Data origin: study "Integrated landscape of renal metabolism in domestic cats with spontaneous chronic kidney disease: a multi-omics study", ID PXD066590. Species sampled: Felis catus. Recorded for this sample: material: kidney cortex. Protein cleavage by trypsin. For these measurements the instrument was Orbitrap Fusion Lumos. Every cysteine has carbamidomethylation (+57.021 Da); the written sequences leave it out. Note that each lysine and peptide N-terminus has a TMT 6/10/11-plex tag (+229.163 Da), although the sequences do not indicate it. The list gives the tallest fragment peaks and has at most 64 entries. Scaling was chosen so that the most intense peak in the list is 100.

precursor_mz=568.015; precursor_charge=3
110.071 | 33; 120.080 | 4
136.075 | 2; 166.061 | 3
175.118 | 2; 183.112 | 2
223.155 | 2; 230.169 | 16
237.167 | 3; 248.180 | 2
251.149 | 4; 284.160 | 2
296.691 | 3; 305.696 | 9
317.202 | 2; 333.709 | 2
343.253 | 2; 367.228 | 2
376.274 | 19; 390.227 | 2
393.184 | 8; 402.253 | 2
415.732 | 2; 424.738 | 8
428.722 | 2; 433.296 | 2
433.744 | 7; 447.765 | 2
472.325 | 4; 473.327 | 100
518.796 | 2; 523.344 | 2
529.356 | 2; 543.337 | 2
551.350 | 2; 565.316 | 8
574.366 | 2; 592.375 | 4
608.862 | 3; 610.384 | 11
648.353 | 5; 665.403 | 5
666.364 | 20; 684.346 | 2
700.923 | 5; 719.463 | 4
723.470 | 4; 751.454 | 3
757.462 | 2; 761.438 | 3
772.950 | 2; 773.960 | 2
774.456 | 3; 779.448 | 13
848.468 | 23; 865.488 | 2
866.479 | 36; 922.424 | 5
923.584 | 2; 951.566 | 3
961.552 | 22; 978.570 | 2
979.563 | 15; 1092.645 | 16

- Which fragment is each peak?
  * 473.327 = y_2
* 866.479 = b_6
* 110.071 = Imm-H
* 848.468 = b_6-H2O
* 961.552 = b_7-H2O
* 666.364 = b_4
* 376.274 = y_1
* 230.169 = tag ion
* 1092.645 = b_8
* 979.563 = b_7
* 779.448 = b_5
* 610.384 = y_3
* 305.696 = y_3(2+)
* 565.316 = b_3
* 648.353 = b_4-H2O
* 592.375 = y_3-H2O
* 723.470 = y_4
* 251.149 = internal IH
* 951.566 = a_7
* 237.167 = y_2(2+)
* 751.454 = a_5
* 761.438 = b_5-H2O
* 923.584 = y_6
* 402.253 = b_2
* 223.155 = internal IH-CO
* 136.075 = Imm-Y

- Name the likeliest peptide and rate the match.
  ATYTISIIHPK (high, 99%)

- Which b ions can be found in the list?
  b2, b3, b4, b5, b6, b7 and b8.

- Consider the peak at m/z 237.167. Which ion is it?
  Identity of m/z 237.167: y_2(2+) - the last 2 residues (PK), charge 2+.

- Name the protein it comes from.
  Aminopeptidase (ENPEP, A0ABI7YXB6), residues 236 to 246.

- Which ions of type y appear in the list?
  y1, y2, y3, y4 and y6.